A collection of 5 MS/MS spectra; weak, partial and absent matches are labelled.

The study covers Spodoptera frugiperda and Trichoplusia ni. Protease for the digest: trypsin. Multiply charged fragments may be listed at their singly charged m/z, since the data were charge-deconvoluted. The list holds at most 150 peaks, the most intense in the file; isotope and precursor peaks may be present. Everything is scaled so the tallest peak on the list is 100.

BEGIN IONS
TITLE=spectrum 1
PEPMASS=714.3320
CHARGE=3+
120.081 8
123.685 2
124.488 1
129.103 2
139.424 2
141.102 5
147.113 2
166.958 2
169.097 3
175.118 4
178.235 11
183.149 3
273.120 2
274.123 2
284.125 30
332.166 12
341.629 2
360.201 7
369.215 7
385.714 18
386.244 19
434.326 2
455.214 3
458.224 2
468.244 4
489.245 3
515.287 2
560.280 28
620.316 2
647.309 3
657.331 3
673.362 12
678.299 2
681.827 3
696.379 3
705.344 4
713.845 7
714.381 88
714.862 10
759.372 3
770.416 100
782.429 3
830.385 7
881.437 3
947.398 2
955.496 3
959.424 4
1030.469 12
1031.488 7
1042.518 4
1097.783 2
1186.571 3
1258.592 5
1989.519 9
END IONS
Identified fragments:
  770.42 y7
  560.28 b5
  385.71 y7++
  673.36 y6
  332.17 b3
  120.08 immonium F
  360.20 y3
  175.12 y1
  1042.52 y10
  881.44 y8-NH3
  489.25 y4
  1186.57 y12
  647.31 b6
  955.50 y9
  273.12 internal-SGQ
Peptide call: IAM(+15.99)VESC(+57.02)FGSSGQPLAEQGR picked at isotope +1, confident, 99%
Backbone bonds with an ion: 11 of 19
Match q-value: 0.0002
Observed mass: 2139.974 Da (M+1 peak)
Order not fixed by the main ion series: I1-M3, V4-E5, C7-F8, G9-S10, G12-Q13, L15-A16, Q18-G19

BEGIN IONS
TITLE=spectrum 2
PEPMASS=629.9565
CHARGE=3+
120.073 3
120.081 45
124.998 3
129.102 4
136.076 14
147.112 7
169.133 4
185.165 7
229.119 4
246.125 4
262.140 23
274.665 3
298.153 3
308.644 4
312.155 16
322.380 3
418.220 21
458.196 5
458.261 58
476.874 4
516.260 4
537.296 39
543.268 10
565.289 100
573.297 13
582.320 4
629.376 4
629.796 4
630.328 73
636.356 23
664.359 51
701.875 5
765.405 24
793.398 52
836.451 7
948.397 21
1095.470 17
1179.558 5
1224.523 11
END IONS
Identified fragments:
  565.29 b5
  458.26 y4
  793.40 b7
  664.36 b6
  120.08 immonium F
  537.30 a5
  765.41 a7
  262.14 y2
  948.40 y8
  418.22 b4
  1095.47 y9
  312.16 internal-DPV
  136.08 immonium Y
  147.11 y1
  129.10 y1-H2O
  229.12 internal-VE
Peptide call: RGFGFVEFDD(-18.01)YDPVDK, possible, 45%; alternatively RGFGFVEFD(-18.01)DYDPVDK, possible, 40%
Observed mass: 1886.848 Da

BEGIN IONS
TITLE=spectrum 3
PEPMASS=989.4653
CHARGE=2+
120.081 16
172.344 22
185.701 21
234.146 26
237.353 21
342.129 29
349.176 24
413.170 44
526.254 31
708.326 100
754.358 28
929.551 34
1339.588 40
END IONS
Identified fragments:
  708.33 y6
  413.17 internal-PDEA
  1339.59 y12
  526.25 b5
  342.13 internal-PDE
  754.36 b7
  234.15 y2
  349.18 y3
  120.08 immonium F
Peptide call: LPDEALDLTSTNPFDN(+0.98)SK, probable, 90%
Backbone bonds with an ion: 6 of 17
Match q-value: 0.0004
Observed mass: 1976.916 Da
Order not fixed by the main ion series: L1-A5, L8-N12, P13-D15, S17-K18

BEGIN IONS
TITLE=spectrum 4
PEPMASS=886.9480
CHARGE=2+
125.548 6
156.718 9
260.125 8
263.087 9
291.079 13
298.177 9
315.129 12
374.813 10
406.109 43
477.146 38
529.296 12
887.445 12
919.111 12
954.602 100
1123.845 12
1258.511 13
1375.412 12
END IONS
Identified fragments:
  954.60 y9
  406.11 b3
  477.15 b4
  291.08 b2
  315.13 internal-DAQ
  263.09 a2
Peptide call: C(+39.99)FDAQDVPLLQATIAK, possible, 40%
Observed mass: 1771.881 Da

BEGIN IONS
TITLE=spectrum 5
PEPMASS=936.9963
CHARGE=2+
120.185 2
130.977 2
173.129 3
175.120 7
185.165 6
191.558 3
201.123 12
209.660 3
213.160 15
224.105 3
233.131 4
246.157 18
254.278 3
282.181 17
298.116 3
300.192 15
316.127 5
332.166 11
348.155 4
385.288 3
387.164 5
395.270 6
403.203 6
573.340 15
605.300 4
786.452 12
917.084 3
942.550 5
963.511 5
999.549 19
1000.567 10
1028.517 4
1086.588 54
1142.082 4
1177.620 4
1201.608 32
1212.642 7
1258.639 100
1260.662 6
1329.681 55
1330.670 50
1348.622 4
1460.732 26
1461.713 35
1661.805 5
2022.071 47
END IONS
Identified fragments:
  1258.64 y13
  1329.68 y14
  1086.59 y11
  1201.61 b13
  999.55 y10
  573.34 y5
  213.16 internal-LV
  786.45 y7
  201.12 b2
  332.17 internal-SLM
  175.12 y1
  185.17 internal-LV-CO
  942.55 y9
  173.13 a2
Peptide call: LSLMVAGDSGGVNVGELVR, probable, 95%
Backbone bonds with an ion: 10 of 18
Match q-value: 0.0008
Observed mass: 1871.978 Da
Specificity: one end was not made by the enzyme
Order not fixed by the main ion series: L1-S2, L3-V5, G7-D8, G11-V12, G15-V18